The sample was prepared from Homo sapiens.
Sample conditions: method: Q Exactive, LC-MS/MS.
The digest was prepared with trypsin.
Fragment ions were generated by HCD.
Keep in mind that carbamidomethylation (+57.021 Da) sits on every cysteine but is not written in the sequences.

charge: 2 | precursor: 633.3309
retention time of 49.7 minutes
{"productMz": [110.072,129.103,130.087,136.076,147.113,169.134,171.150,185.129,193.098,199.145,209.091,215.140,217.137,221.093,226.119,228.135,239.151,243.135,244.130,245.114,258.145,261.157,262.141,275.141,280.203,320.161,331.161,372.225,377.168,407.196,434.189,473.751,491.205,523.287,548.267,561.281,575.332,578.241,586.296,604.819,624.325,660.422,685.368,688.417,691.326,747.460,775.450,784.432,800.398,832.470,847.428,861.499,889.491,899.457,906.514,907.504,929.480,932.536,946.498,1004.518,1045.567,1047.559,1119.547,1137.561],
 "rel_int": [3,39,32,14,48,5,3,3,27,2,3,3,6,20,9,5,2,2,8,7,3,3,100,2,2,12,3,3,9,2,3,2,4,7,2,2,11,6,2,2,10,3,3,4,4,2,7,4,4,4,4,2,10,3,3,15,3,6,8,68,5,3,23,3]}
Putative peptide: GYVVRISGGN[+0.9840]DK
Confidence: 99%
PTMs: deamidation on N10; Elemental formula: C54H88N16O19; Bond coverage: 11 of 11; Protein match: Small ribosomal subunit protein eS6 (RPS6, P62753); Location: 47-58; Protein's organism: Homo sapiens; Observed mass: 1264.647 Da; Stretches of unproven order: none
Peak labels: 262.141: y_2, 1004.518: b_10, 147.113: y_1, 129.103: y_1-H2O, 130.087: y_1-NH3, 193.098: a_2, 1119.547: b_11, 221.093: b_2, 136.076: Imm-Y, 320.161: b_3, 575.332: b_5, 624.325: parent-H2O 2+, 889.491: b_9, 377.168: y_3, 244.130: y_2-H2O, 946.498: y_9, 245.114: y_2-NH3, 523.287: y_10 2+, 775.450: b_7, 578.241: y_6, 1045.567: y_10, 847.428: y_8, 832.470: b_8, 691.326: y_7, 688.417: b_6, 434.189: y_4, 258.145: int. ISG, 660.422: a_6, 171.150: int. VV-CO, 861.499: a_9, 473.751: y_9 2+, 604.819: y_11 2+, 199.145: int. VV